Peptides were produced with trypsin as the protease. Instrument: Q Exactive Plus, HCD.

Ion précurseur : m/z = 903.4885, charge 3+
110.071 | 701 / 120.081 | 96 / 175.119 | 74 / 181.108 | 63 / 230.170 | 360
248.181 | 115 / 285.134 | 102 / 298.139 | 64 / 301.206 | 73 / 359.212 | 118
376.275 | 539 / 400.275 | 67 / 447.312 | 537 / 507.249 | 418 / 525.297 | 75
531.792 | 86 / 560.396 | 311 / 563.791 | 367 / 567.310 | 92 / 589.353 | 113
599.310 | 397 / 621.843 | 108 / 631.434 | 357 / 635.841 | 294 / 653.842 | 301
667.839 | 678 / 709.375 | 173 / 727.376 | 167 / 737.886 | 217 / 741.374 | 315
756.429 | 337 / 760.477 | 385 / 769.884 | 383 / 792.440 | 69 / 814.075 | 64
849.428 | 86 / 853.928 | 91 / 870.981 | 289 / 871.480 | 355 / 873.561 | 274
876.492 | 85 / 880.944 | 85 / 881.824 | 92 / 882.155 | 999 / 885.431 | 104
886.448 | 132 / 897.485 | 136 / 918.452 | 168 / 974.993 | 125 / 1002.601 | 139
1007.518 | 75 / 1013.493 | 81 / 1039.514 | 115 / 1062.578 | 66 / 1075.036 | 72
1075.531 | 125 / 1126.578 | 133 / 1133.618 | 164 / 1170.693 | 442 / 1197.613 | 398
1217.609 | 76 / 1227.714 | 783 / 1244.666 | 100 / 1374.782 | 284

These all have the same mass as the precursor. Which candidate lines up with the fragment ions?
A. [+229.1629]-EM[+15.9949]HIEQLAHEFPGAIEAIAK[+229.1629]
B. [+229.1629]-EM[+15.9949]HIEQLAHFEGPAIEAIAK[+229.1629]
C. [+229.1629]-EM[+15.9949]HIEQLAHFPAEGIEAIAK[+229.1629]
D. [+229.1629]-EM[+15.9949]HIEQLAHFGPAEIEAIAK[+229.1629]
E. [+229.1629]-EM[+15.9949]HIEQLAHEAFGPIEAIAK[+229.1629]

[+229.1629]-EM[+15.9949]HIEQLAHFGPAEIEAIAK[+229.1629] (D).

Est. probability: 99%
Fragment ions:
376.275  y1
447.312  y2
560.396  y3
631.434  y4
760.477  y5
873.561  y6
1002.601  y7
1170.693  y9
1227.714  y10
1374.782  y11
756.429  y12(2+)
359.212  b1
885.431  b5
1013.493  b6
507.249  b6(2+)
1126.578  b7
563.791  b7(2+)
1197.613  b8
599.310  b8(2+)
667.839  b9(2+)
741.374  b10(2+)
769.884  b11(2+)
853.928  b13(2+)
918.452  b14(2+)
974.993  b15(2+)
1039.514  b16(2+)
1075.036  b17(2+)
1062.578  b7-CH4SO
1133.618  b8-CH4SO
882.155  p-CH4SO(3+)
897.485  p-H2O(3+)
285.134  internal-HF
298.139  internal-PAE
110.071  immonium H
120.081  immonium F
230.170  cleaved tag
1075.531  b17(2+) iso1